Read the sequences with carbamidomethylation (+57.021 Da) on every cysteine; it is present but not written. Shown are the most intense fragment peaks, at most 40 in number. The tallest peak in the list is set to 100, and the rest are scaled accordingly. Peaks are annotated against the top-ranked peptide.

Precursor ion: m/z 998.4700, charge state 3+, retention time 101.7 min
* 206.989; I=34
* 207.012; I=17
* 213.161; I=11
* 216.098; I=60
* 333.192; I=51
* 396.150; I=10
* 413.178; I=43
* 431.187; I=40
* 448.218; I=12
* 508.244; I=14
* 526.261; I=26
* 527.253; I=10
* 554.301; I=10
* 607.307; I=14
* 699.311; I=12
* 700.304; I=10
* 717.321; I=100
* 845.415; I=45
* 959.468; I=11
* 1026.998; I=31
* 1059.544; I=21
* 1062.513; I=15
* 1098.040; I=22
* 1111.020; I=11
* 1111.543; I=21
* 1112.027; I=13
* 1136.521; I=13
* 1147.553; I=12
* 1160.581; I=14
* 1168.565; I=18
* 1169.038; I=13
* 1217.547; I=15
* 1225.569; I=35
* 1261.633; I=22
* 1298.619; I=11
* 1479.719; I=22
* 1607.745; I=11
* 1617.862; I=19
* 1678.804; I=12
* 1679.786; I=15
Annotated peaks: 333.192 is y2, 448.218 is y3, 717.321 is y6, 845.415 is y7, 1059.544 is y9, 1160.581 is y10, 1261.633 is y11, 1479.719 is y13, 1607.745 is y14, 1678.804 is y15, 1111.020 is y20^2, 1168.565 is y21^2, 1225.569 is y22^2, 216.098 is b2, 431.187 is b4, 699.311 is y6-H2O, 700.304 is y6-NH3, 959.468 is y17-NH3^2, 413.178 is b4-H2O, 526.261 is b5-H2O, 527.253 is b5-NH3
Interpretation: NTNTINN(deam)GTQQQAQSMTTTIKPGDDWK (confidence 0.75); or NTNTIN(deam)NGTQQQAQSMTTTIKPGDDWK (confidence 0.10); or something unlisted (confidence 0.15)
The fragments leave the site open.
Source protein: Probable ATP-dependent RNA helicase DDX6 (DDX6, P26196)
Protein positions: 47-73

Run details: The biological source of the sample is Homo sapiens. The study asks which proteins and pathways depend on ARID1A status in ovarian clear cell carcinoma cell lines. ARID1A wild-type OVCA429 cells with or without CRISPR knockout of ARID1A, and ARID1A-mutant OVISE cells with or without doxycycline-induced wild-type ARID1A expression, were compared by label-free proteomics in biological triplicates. Recorded for this sample: strain: OVISE; material: cultured cells; genotype: ARID1A mutant with tet-inducible wild-type ARID1A; treatment: doxycycline (ARID1A induction); dose: 1 µg/ml; time: 96 h; medium: RPMI 1640 with 10% fetal calf serum. Protease used: trypsin. Fragmentation | HCD.